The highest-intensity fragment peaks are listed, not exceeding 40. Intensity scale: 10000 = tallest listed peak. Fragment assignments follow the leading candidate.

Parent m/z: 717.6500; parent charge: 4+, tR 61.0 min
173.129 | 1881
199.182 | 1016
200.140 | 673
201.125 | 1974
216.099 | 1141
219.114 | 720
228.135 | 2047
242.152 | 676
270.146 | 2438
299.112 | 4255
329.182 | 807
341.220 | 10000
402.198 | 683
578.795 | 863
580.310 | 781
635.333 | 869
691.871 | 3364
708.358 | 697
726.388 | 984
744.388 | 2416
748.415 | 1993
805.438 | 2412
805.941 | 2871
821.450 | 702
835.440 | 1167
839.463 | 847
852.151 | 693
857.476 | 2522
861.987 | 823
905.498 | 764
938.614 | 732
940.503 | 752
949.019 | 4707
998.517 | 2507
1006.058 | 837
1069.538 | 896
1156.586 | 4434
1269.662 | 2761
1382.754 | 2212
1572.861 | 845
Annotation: 173.129 a2+; 200.140 internal LN-CO; 201.125 b2+; 216.099 internal QS; 228.135 internal LN; 242.152 internal IQ; 270.146 b3-H2O+; 329.182 internal SIQ; 341.220 y3+; 402.198 internal SSLN; 578.795 y11++; 635.333 y12++; 691.871 y13++; 726.388 b7-H2O+; 744.388 b7+; 748.415 y7+; 805.438 y15++; 805.941 y15++ isotope; 835.440 y8+; 839.463 b8-H2O+; 857.476 b8+; 861.987 y16++; 905.498 y17++; 940.503 y18-NH3++; 949.019 y18++; 998.517 y9+; 1069.538 y10+; 1156.586 y11+; 1269.662 y12+; 1382.754 y13+
Matches:
1. LSSIQSQLLSSLNLLLSAYSAQAHPPK picked at isotope +1 (prob. 90%)
Chemical formula: C128H212N34O40
Calculated monoisotopic mass: 2865.5600 Da
Matched intensity: 85%
Organism: Homo sapiens

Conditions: The sample analysed here came from Homo sapiens. Proteins were cut into peptides with trypsin. Fragmentation was carried out by HCD.